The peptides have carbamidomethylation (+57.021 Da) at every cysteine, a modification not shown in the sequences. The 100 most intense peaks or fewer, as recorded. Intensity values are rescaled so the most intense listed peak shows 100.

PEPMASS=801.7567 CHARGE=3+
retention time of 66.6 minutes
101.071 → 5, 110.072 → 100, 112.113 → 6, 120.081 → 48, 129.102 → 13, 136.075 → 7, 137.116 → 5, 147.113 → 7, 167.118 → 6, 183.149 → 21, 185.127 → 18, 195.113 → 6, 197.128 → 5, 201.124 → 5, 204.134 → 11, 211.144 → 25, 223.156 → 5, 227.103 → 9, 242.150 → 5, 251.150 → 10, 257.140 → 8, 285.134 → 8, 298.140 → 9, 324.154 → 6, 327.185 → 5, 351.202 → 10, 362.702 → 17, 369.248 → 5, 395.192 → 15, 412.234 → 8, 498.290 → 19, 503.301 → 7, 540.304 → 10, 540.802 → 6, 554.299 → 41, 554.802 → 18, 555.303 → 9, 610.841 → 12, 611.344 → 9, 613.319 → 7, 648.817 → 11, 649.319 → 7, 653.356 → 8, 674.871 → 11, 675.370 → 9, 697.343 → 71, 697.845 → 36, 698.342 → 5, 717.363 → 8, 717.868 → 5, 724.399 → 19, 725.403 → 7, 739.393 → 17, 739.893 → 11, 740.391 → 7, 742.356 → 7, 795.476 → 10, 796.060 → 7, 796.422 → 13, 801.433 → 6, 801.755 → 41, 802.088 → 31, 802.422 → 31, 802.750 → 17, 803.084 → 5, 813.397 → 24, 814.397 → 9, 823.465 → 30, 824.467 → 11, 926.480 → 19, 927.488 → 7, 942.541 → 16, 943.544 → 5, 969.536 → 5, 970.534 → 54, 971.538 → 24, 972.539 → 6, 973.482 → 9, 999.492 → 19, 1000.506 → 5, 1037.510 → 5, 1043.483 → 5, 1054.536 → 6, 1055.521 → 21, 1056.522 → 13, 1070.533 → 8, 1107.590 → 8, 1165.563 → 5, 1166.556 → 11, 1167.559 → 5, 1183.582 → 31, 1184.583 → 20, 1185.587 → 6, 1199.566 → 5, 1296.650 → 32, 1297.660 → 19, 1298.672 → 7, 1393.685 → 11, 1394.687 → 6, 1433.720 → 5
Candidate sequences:
* R(+10)TSAQVAVFHLQEIAEDELAR(+10) - confident, 99%
Chemical formula: C91[13C]12H167N23[15N]8O34; Theoretical neutral mass: 2402.2457 Da; Precursor error: +1.1 ppm; Source protein: Zinc finger protein 512B (ZNF512B, Q96KM6); Organism: Homo sapiens; Residues the ladder does not order: R1-V6, L19-A20
Identified fragments:
110.072 → imm H
970.534 → b9
120.081 → imm F
801.755 → precursor+++
1183.582 → y10
802.088 → precursor+++ isotope
802.422 → precursor+++ 2nd isotope
823.465 → b8
813.397 → y7
971.538 → b9 isotope
1055.521 → y9
1184.583 → y10 isotope
926.480 → y8
498.290 → y4
724.399 → b7
185.127 → y1
739.393 → b13++
802.750 → precursor+++ 3rd isotope
362.702 → b7++
942.541 → a9
1056.522 → y9 isotope
610.841 → b11++
739.893 → b13++ isotope
1166.556 → y10-NH3
824.467 → b8 isotope
674.871 → b12++
251.150 → int HL
611.344 → b11++ isotope
675.370 → b12++ isotope
814.397 → y7 isotope
1107.590 → b10
717.363 → y12++
257.140 → int FH-CO
412.234 → b8++
285.134 → int FH
653.356 → b6
927.488 → y8 isotope
725.403 → b7 isotope
740.391 → b13++ 2nd isotope
613.319 → y5
742.356 → y6
1185.587 → y10 2nd isotope
972.539 → b9 2nd isotope
167.118 → y1-H2O
1167.559 → y10-NH3 isotope
943.544 → a9 isotope
242.150 → int LQ
101.071 → imm Q
717.868 → y12++ isotope
327.185 → b6++
1037.510 → y9-H2O
1165.563 → y10-H2O
223.156 → int HL-CO
1433.720 → y12
369.248 → y3

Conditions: The sample derives from Homo sapiens. The study seeks nuclear proteins that bind specifically to nucleosomes carrying H2A lysine 119 monoubiquitination. Immobilised unmodified H2A or H2AK119ub1 mononucleosomes were incubated with SILAC light or heavy 293T nuclear extracts, and the pull-downs were combined and analysed in forward and label-swapped reverse experiments, each in duplicate. Experimental condition: strain: HEK293T; material: nuclear extract pull-down; extract: mononucleosome pull-down, in-gel digest; bait: H2AK119ub1 mononucleosome and unmodified H2A mononucleosome mixed. The protease here was trypsin. Mass spectrometer: Q Exactive. Fragmentation method: HCD.